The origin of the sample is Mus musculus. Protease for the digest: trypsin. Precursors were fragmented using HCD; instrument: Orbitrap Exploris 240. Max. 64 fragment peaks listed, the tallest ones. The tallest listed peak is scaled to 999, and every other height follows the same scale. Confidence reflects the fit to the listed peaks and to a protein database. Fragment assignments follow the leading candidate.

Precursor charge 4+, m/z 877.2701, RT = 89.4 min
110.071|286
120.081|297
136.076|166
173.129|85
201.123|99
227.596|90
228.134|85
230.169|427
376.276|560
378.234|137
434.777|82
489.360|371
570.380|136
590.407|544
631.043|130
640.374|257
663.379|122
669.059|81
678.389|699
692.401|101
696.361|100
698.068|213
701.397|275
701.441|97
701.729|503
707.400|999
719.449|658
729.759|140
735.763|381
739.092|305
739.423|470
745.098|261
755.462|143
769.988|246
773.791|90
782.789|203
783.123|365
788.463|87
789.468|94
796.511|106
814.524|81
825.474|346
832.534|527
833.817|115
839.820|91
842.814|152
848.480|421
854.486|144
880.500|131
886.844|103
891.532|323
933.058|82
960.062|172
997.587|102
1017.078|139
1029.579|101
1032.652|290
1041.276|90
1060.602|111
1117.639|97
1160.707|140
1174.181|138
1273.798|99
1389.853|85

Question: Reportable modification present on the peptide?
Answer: Yes. Modification entry: a TMT 6/10/11-plex tag on the N-terminus, a TMT 6/10/11-plex tag on K10 and a TMT 6/10/11-plex tag on K25.

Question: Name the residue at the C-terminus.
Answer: It is lysine (K).

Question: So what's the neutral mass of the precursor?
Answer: Using (m/z − 1.00728) × 4, the mass is 3505.051 Da.

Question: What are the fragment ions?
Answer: 110.071 H immonium; 173.129 int SI-CO; 201.123 int SI; 230.169 whole tag; 376.276 y1; 489.360 y2; 570.380 b3; 590.407 y3; 640.374 b13³⁺; 678.389 b14³⁺; 701.441 y4-H2O; 707.400 b15³⁺; 719.449 y4; 745.098 b16³⁺; 755.462 b5; 769.988 b10²⁺; 782.789 b17³⁺; 783.123 b17³⁺ 13C; 814.524 y5-H2O; 825.474 b18³⁺; 832.534 y5; 854.486 b19³⁺; 891.532 b12²⁺; 960.062 b13²⁺; 997.587 b7; 1017.078 b14²⁺; 1032.652 y7; 1060.602 b15²⁺; 1160.707 y8; 1273.798 y9

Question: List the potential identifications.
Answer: {"(tmt)-QVIQGLEALK(tmt)NEHNSILQSLLETLK(tmt)": "99%"}

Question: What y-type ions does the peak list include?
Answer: y1, y2, y3, y4, y5, y7, y8 and y9.